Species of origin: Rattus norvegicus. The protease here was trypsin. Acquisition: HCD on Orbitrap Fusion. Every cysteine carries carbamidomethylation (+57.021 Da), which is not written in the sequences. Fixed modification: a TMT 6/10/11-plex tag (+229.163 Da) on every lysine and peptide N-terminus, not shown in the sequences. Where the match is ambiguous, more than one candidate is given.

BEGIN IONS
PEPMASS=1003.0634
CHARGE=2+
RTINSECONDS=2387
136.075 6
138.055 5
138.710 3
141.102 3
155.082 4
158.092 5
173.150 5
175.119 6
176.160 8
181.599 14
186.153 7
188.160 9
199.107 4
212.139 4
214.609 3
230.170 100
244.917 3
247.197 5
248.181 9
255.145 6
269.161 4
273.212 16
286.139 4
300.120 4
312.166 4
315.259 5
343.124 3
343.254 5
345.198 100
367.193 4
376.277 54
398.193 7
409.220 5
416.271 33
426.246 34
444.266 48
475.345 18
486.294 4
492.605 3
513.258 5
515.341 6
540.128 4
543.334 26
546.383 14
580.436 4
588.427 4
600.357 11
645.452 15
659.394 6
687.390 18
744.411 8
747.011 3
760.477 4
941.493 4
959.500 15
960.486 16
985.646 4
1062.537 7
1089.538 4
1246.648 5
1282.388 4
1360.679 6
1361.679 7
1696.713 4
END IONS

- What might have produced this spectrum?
  1) DVVGSGTDTALDVAVK, 0.99

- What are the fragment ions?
  345.198 (b1); 230.170 (cleaved tag); 376.277 (y1); 444.266 (b2); 416.271 (a2); 543.334 (b3); 475.345 (y2); 687.390 (b5); 960.486 (b8); 645.452 (y4); 546.383 (y3); 600.357 (b4); 744.411 (b6); 1361.679 (b12 iso1); 1360.679 (b12); 659.394 (a5); 515.341 (a3); 760.477 (y5); 286.139 (internal DVA)

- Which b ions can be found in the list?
  b1, b2, b3, b4, b5, b6, b8 and b12.

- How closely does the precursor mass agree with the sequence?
  The calculated value is m/z 1003.0645, and the resulting error is -1.1 ppm.

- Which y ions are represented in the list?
  y1, y2, y3, y4 and y5.